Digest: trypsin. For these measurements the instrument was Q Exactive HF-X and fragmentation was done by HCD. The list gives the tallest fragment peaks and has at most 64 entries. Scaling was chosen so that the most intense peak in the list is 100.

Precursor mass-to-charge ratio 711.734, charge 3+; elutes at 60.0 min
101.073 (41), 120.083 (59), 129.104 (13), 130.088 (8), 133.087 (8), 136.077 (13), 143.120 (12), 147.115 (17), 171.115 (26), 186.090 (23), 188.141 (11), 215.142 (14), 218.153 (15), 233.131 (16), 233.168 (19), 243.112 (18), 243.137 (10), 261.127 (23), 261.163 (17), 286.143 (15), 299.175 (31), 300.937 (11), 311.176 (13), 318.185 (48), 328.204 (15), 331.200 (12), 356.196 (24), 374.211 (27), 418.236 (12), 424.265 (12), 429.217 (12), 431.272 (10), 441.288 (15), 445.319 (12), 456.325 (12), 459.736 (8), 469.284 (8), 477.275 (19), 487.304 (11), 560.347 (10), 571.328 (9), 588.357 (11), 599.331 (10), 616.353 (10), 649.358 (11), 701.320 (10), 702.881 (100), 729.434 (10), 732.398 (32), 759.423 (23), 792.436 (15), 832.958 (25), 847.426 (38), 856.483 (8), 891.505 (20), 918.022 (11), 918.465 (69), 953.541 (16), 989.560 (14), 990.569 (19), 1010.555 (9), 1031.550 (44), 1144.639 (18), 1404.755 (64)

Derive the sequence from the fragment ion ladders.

The neutral mass of the precursor (m/z 711.734, 3+) is 2132.180 Da.

The y series goes from the C-terminus, and its starting value is water plus a proton (19.018):
y1 147.115: +128.097 = K
y2 218.153: +71.038 = A
y4 445.319: +227.166 = a mass that would fit K + V
y5 560.347: +115.028 = D
y7 732.398: +172.051 = a mass that would fit D + G
y8 847.426: +115.028 = D
y9 918.465: +71.039 = A
y10 1031.550: +113.085 = L/I
y11 1144.639: +113.089 = L/I
y13 1404.755: +260.116 = a mass that would fit L/I + M(+15.99), or P + Y
MH+ minus the last y ion: 728.43 = an unresolved gap

b series, N-terminal end first, starting from the mass of a proton (1.007):
b2 171.115: +170.108 = a mass that would fit A + V, or G + L/I
b3 299.175: +128.060 = Q
b4 356.196: +57.021 = G
b5 469.284: +113.088 = L/I
b6 616.353: +147.069 = F
b7 729.434: +113.081 = L/I
b9 989.560: +260.126 = a mass that would fit L/I + M(+15.99), or P + Y

Together the steps give {170.108}QGLFL{260.126}LLAD{172.051}D{227.166}AK, with each open stretch written as its mass. L = Leu or Ile.

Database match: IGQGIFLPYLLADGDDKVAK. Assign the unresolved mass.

Gap 170.108 -> IG (170.106)
Gap 260.126 -> PY (260.116)
Gap 172.051 -> GD (172.048)
Gap 227.166 -> KV (227.163)
Calculated mass 2132.152 Da; observed 2132.180 Da.

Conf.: very high
Fragment assignments:
ion	m/z
immonium Q	101.073
immonium F	120.083
y(1)-18	129.104
y(1)-17	130.088
immonium Y	136.077
a(2)	143.120
y(1)	147.115
b(2)	171.115
GQ internal	186.090
y(2)	218.153
PY-28 internal	233.131
IF-28 internal	233.168
GQG internal	243.112
PY internal	261.127
IF internal	261.163
b(3)	299.175
GIF internal	318.185
a(4)	328.204
b(4)	356.196
LPY internal	374.211
GIFL internal	431.272
a(5)	441.288
y(4)	445.319
y(9)^2	459.736
b(5)	469.284
y(5)	560.347
a(6)	588.357
b(6)-17	599.331
b(6)	616.353
y(13)^2	702.881
b(7)	729.434
y(7)	732.398
y(14)^2	759.423
y(15)^2	832.958
y(8)	847.426
y(9)	918.465
b(9)	989.560
y(19)^2	1010.555
y(10)	1031.550
y(11)	1144.639
y(13)	1404.755